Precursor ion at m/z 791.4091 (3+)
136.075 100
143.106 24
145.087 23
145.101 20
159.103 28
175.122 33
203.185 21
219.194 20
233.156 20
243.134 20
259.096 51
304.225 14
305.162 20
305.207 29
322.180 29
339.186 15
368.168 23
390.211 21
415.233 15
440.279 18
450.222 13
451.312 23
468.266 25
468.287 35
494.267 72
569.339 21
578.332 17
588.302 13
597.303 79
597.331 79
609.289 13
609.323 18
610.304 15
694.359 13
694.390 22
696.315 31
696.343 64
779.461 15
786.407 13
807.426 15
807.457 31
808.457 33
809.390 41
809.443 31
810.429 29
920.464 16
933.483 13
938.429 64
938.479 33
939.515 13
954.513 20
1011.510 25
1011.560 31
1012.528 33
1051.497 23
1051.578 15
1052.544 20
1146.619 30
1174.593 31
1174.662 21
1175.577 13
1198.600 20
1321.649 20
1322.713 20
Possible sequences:
- [iTRAQ8plex]-YEPLFGYFIELSDTAFR (0.99)
Modified residues: an iTRAQ 8-plex tag on the N-terminus
Chemical formula: C107[13C]7H162N23[15N]O31
Precursor error: +0.5 ppm
Backbone bonds with an ion: 13 of 16
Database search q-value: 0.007
Observed mass: 2371.205 Da
Peak identities: 136.075 imm(Y); 175.122 y1; 305.162 y2-NH3; 305.207 whole tag; 322.180 y2; 415.233 PLFG internal; 440.279 a1; 468.266 b1; 494.267 y4; 597.303 b2; 609.289 y5; 694.359 b3; 696.343 y6; 807.457 b4; 920.464 y8-H2O; 954.513 b5; 1011.560 b6; 1174.593 b7; 1198.600 y10; 1321.649 b8

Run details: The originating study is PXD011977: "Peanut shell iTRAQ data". The sample material stems from Arachis hypogaea. Experimental condition: run type: fraction series; material: shell; extract: high-pH reversed-phase peptide fraction; itraq channels: mixed treatment conditions. The peptides result from digestion with trypsin. Acquisition was done on TripleTOF 5600.